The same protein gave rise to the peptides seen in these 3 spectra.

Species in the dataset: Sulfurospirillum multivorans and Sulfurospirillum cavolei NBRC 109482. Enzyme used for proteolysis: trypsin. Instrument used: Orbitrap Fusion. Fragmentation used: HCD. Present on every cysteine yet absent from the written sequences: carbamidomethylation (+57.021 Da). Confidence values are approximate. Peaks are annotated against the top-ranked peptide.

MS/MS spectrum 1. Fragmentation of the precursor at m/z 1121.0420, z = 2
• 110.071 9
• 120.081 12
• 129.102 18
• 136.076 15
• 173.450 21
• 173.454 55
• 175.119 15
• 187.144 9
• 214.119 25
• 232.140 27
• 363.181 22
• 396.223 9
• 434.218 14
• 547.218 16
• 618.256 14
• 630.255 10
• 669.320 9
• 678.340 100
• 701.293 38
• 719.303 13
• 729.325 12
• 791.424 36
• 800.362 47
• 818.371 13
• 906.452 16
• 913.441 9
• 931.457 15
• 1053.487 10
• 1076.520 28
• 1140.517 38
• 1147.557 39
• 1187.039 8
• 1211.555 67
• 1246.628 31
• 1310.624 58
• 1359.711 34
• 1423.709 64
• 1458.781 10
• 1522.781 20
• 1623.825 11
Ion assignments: 120.081 -> imm. F, 175.119 -> y1, 214.119 -> b3, 232.140 -> y2, 363.181 -> y3, 434.218 -> y4, 547.218 -> b6, 618.256 -> b7, 678.340 -> y6, 701.293 -> b8-H2O, 719.303 -> b8, 791.424 -> y7, 800.362 -> b9-H2O, 818.371 -> b9, 906.452 -> y8, 913.441 -> b10-H2O, 931.457 -> b10, 1053.487 -> y9, 1076.520 -> y21-H2O 2+, 1140.517 -> y10, 1147.557 -> y11-CH4SO, 1211.555 -> y11, 1246.628 -> y12-CH4SO, 1310.624 -> y12, 1359.711 -> y13-CH4SO, 1423.709 -> y13, 1458.781 -> y14-CH4SO, 1522.781 -> y14, 1623.825 -> y15
Rank 1: AAAMSDATVIVASM[+15.9949]DLPFAMGR
Assignment confidence: 0.99

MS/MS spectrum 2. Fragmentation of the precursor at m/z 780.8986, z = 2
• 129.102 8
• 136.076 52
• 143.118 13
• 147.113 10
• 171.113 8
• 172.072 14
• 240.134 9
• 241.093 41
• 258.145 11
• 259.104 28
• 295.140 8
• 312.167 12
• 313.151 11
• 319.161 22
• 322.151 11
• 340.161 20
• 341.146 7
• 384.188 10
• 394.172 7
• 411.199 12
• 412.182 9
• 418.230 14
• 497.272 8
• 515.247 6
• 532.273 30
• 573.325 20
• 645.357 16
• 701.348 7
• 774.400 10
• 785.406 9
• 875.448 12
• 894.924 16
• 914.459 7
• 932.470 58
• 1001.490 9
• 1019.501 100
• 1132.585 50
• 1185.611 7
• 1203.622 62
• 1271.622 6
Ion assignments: 129.102 -> y1-H2O, 143.118 -> VA-CO internal, 147.113 -> y1, 171.113 -> VA internal, 172.072 -> b2, 240.134 -> SVA-H2O internal, 241.093 -> b3-H2O, 258.145 -> SVA internal, 259.104 -> b3, 319.161 -> y3, 340.161 -> b4-H2O, 341.146 -> b4-NH3, 411.199 -> b5-H2O, 412.182 -> b5-NH3, 418.230 -> y4, 515.247 -> y5-NH3, 532.273 -> y5, 645.357 -> y6, 774.400 -> y7, 875.448 -> y8, 914.459 -> y9-H2O, 932.470 -> y9, 1001.490 -> y10-H2O, 1019.501 -> y10, 1132.585 -> y11, 1185.611 -> y12-H2O, 1203.622 -> y12
Rank 1: GNSVALSGTEINVGDK
Assignment confidence: 0.99

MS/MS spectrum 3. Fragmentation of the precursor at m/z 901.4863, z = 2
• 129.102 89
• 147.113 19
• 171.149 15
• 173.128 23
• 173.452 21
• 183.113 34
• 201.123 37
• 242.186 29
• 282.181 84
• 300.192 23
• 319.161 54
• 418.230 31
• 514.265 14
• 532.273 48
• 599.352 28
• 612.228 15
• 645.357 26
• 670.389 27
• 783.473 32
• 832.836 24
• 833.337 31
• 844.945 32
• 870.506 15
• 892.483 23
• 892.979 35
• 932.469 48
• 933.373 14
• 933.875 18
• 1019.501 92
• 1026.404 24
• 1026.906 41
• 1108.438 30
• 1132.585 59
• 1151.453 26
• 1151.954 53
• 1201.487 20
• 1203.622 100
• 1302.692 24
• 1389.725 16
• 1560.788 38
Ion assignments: 129.102 -> y1-H2O, 147.113 -> y1, 173.128 -> LS-CO internal, 183.113 -> LS-H2O internal, 201.123 -> LS internal, 242.186 -> b2, 282.181 -> b3-NH3, 319.161 -> y3, 418.230 -> y4, 514.265 -> y5-H2O, 532.273 -> y5, 599.352 -> b6, 645.357 -> y6, 670.389 -> b7, 783.473 -> b8, 844.945 -> y17 2+, 870.506 -> b9, 892.483 -> p-H2O 2+, 892.979 -> p-NH3 2+, 932.469 -> y9, 1019.501 -> y10, 1132.585 -> y11, 1203.622 -> y12, 1302.692 -> y13, 1389.725 -> y14, 1560.788 -> y16
Rank 1: LKGNSVALSGTEINVGDK
Assignment confidence: 0.99

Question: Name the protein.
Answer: Thiol peroxidase (tpx, A0AA86E3E9, Sulfurospirillum multivorans).

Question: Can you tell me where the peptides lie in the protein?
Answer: LKGNSVALSGTEINVGDK (6-23), GNSVALSGTEINVGDK (8-23), AAAMSDATVIVASMDLPFAMGR (71-92).

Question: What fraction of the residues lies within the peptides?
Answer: Sequence coverage is 22% (40 of 182 residues).